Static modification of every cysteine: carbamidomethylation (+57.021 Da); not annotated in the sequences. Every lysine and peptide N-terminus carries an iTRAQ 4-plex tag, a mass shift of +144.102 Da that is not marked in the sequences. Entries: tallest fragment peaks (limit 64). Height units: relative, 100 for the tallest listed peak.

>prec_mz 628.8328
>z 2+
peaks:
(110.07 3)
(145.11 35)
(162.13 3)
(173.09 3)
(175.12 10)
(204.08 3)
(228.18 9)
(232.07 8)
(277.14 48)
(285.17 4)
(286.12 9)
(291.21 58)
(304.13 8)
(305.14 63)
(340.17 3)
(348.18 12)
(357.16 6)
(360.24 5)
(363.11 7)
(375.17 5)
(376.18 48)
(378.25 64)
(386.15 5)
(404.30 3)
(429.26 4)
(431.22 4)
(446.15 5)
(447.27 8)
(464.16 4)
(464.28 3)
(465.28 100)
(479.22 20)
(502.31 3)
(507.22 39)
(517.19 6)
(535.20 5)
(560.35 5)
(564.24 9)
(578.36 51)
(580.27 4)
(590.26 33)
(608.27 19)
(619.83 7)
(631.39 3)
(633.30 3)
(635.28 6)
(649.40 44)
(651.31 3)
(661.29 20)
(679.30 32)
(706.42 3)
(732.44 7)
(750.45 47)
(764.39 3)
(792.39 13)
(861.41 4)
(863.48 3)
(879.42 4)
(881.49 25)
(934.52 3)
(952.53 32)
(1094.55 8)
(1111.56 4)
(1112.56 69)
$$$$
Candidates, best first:
1) CAMTALSSK, near certain
Mods: only the fixed ones
Molecular formula: C46[13C]6H93N13[15N]2O16S2
Calculated monoisotopic mass: 1255.6508 Da
Explained intensity: 82%
Backbone bonds with an ion: 8 of 8
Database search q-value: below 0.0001
Species: Mus musculus
Order not shown by the fragments: none
Fragment annotation: whole tag (145.11), int TA (173.09), a1 (277.14), int AMT-18 (286.12), y1 (291.21), int AMT (304.13), b1 (305.14), a2 (348.18), y2-18 (360.24), int AMTA (375.17), b2 (376.18), y2 (378.25), y3-18 (447.27), y3 (465.28), a3 (479.22), b3 (507.22), y4-18 (560.35), y4 (578.36), a4 (580.27), b4-18 (590.26), b4 (608.27), p-18(2+) (619.83), y5-18 (631.39), y5 (649.40), a5 (651.31), b5-18 (661.29), b5 (679.30), y6-18 (732.44), y6 (750.45), a6 (764.39), b6 (792.39), b7-18 (861.41), y7-18 (863.48), b7 (879.42), y7 (881.49), y8-18 (934.52), y8 (952.53)

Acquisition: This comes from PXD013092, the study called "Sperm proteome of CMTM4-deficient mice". The sample was obtained from Mus musculus. Proteins were proteolysed with trypsin. Measured on Q Exactive.